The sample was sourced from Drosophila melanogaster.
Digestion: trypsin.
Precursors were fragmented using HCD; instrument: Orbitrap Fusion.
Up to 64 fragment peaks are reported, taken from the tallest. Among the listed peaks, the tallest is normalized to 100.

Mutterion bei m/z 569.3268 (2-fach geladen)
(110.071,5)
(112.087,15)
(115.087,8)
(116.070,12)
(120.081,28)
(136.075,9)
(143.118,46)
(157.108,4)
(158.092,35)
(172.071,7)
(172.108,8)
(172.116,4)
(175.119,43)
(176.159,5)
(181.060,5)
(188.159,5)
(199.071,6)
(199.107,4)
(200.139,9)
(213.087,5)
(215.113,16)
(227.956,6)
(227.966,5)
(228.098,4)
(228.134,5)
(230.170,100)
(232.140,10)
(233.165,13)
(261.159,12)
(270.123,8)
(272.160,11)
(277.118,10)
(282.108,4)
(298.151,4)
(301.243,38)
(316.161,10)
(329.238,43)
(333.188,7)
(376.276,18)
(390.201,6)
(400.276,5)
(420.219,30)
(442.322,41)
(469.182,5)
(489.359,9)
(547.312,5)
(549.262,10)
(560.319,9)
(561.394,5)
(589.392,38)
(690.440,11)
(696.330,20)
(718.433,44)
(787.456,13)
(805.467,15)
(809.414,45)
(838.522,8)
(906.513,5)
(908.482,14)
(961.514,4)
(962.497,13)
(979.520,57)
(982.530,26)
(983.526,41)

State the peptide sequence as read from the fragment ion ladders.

At charge 2+, a precursor m/z of 569.3268 gives a neutral mass of 1136.639 Da.

Beginning at water plus a proton (19.018), read the y ions from the C-terminus:
y1 175.119: +156.101 = R
y2 232.140: +57.021 = G
y3 333.188: +101.048 = T
y4 420.219: +87.031 = S
y5 549.262: +129.043 = E
y6 696.330: +147.068 = F
y7 809.414: +113.084 = L/I
Remainder from the last y ion to MH+: 328.23 = V with the terminal +229.16

b ions: N-terminus first, starting mass one proton (1.007):
b1 329.238: +328.231 = V with the terminal +229.16
b2 442.322: +113.084 = L/I
b3 589.392: +147.070 = F
b4 718.433: +129.041 = E
b5 805.467: +87.034 = S
b6 906.513: +101.046 = T
Last b ion to MH+ minus water: 213.12 = a gap (could be G + R, or N + V, in either order)

matched_peptide = [TMT6plex]-VLFESTGR; calculated_mass = 1136.639 Da. Telling L from I takes more than these masses.

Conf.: high
Annotation: y1 at 175.12; y2 at 232.14; y3 at 333.19; y4 at 420.22; y5 at 549.26; y6 at 696.33; y7 at 809.41; b1 at 329.24; b2 at 442.32; b3 at 589.39; b4 at 718.43; b5 at 805.47; b6 at 906.51; y1-H2O at 157.11; y1-NH3 at 158.09; y2-NH3 at 215.11; y3-NH3 at 316.16; b5-H2O at 787.46; a1 at 301.24; a3 at 561.39; a4 at 690.44; parent-H2O++ at 560.32; internal LF-CO at 233.17; internal LF at 261.16; internal FE at 277.12; internal LFE at 390.20; R-NH3 immonium at 112.09; F immonium at 120.08; intact tag at 230.17